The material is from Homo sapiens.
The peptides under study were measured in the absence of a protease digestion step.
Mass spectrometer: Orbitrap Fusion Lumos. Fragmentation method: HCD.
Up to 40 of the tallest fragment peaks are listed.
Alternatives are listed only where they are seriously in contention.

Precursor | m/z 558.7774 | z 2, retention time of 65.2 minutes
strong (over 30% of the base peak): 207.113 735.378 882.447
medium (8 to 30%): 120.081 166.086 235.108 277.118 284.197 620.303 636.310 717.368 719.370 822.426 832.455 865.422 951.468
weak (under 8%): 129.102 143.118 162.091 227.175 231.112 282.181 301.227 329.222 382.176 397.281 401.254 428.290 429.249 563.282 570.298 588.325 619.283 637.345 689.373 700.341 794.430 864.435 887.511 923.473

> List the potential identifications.
  SFFVRGQEF, high, 99%

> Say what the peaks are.
| m/z | ion |
|---|---|
| 120.081 | Imm-F |
| 166.086 | y1+ |
| 207.113 | a2+ |
| 235.108 | b2+ |
| 277.118 | y2-H2O+ |
| 382.176 | b3+ |
| 619.283 | y5-NH3+ |
| 636.310 | y5+ |
| 637.345 | b5+ |
| 717.368 | y6-H2O+ |
| 735.378 | y6+ |
| 794.430 | a7+ |
| 822.426 | b7+ |
| 864.435 | y7-H2O+ |
| 865.422 | y7-NH3+ |
| 882.447 | y7+ |
| 923.473 | a8+ |
| 951.468 | b8+ |